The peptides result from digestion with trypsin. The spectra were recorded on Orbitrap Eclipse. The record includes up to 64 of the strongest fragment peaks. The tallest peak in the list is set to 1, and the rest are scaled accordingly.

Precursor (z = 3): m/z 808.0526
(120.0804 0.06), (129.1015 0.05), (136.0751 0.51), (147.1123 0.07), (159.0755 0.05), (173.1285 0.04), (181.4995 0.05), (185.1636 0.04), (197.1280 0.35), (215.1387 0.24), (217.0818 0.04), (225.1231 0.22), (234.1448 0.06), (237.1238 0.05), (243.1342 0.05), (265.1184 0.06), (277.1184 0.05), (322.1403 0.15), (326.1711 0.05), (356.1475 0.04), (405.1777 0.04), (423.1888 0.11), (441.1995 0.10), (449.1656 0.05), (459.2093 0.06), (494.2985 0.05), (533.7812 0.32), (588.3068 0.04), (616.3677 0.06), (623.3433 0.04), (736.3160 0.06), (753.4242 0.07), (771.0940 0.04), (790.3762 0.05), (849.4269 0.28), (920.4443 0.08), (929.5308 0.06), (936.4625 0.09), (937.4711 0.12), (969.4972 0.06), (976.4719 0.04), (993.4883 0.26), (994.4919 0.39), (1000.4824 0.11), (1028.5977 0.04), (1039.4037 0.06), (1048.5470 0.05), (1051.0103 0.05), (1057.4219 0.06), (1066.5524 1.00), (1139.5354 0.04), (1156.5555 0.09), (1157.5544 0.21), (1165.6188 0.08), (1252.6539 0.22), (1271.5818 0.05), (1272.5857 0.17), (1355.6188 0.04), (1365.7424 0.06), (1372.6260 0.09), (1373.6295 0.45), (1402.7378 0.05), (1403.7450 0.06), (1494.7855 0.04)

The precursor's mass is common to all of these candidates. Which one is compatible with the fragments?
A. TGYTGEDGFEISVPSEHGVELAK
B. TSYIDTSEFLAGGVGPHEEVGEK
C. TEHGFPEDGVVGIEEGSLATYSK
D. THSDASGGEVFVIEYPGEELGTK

A, that is, TGYTGEDGFEISVPSEHGVELAK. Counting the matched b and y ions gives 16 for A, 2 for B, 2 for C and 2 for D.

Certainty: 99%
Fragment ions: 147.11 y1, 616.37 y6, 753.42 y7, 969.50 y9, 1066.55 y10, 533.78 y10^2, 1165.62 y11, 1252.65 y12, 1365.74 y13, 1494.79 y14, 1000.48 y19^2, 1051.01 y20^2, 159.08 b2, 322.14 b3, 423.19 b4, 1057.42 b10, 129.10 y1-18, 1048.55 y10-18, 405.18 b4-18, 1039.40 b10-18, 197.13 internal-VP, 215.14 internal-EI-28, 217.08 internal-SE, 225.12 internal-EI-18, 237.12 internal-YT-28, 243.13 internal-EI, 265.12 internal-YT, 277.12 internal-FE, 449.17 internal-EDGF, 120.08 Imm-F, 136.08 Imm-Y